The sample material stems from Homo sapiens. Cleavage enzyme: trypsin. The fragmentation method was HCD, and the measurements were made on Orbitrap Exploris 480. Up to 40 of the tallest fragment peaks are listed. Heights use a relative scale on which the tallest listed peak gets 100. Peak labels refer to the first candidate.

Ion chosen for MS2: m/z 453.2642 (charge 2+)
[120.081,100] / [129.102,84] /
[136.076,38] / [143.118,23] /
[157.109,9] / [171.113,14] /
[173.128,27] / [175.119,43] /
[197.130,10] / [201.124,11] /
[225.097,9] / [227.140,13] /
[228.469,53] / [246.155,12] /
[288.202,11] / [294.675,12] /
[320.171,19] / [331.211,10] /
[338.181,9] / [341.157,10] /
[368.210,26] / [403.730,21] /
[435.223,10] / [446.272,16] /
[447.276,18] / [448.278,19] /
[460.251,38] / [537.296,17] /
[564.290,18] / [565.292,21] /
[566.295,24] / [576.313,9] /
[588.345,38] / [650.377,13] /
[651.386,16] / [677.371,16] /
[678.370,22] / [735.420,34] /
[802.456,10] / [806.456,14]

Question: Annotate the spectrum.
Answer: 120.081: immonium F, 175.119: y1, 460.251: y4, 588.345: y5, 735.420: y6, 368.210: y6^2+, 143.118: a2, 403.730: y7^2+, 446.272: b4, 806.456: y7, 171.113: b2, 294.675: y5^2+, 331.211: y3, 157.109: y1-18

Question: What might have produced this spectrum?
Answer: VAFKEVGR
ID confidence: firm

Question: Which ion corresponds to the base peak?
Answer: At m/z 120.081 the ion is immonium F, which denotes the immonium ion of phenylalanine.

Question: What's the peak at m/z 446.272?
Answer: The signal at m/z 446.272 is annotated b4: the first 4 residues (VAFK), charge 1+.

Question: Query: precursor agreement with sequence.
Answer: Using the theoretical m/z of 453.2638, one obtains an error of +0.9 ppm.